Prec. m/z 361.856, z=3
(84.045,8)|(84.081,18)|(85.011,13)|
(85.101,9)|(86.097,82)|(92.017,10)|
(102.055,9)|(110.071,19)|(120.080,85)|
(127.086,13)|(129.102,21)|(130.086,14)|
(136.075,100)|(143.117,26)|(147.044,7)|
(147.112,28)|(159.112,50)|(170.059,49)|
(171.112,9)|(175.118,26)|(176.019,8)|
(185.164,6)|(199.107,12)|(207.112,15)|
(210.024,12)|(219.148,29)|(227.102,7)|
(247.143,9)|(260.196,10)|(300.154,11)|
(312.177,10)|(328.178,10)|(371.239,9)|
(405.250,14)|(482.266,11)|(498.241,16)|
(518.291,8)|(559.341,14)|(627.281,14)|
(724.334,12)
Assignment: FVIPEGEHR 0.99
Modifications: none
Calculated mass: 1082.5509 Da
Cleavages seen: 6 of 8
Protein: Phosphoenolpyruvate mutase (pepM, A0A0K2G853)
Location: 452-460
Protein's organism: Nitrospira moscoviensis
Observed mass: 1082.546 Da
Order taken from the database: F1-V2, G6-E7
Assignments:
y1+: 175.118
y2+: 312.177
y4+: 498.241
y5+: 627.281
y6+: 724.334
b2+: 247.143
a2+: 219.148
imm. E-H2O: 84.045
imm. L/I: 86.097
imm. E: 102.055
imm. H: 110.071
imm. F: 120.080

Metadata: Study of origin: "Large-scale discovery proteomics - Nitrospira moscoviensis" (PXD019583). The sample is from Nitrospira moscoviensis. Deep discovery proteomics of the nitrite-oxidizing bacterium Nitrospira moscoviensis grown on nitrite in a membrane bioreactor, to confirm expression of a genome-scale metabolic model. A soluble/whole-cell protein digest was split into 8 high pH reversed-phase fractions, and a membrane protein fraction was digested with five protease schemes; each was injected in duplicate. Recorded for this sample: run type: fraction series; strain: M-1; genome: NZ_CP011801.1; material: cells; medium: NOB mineral salts medium with nitrite; setting: membrane bioreactor, steady state; extract: soluble protein fraction, high pH reversed-phase fractionated; fraction: high pH fraction 3. Proteins were cut into peptides with trypsin. The spectra were recorded on Q Exactive.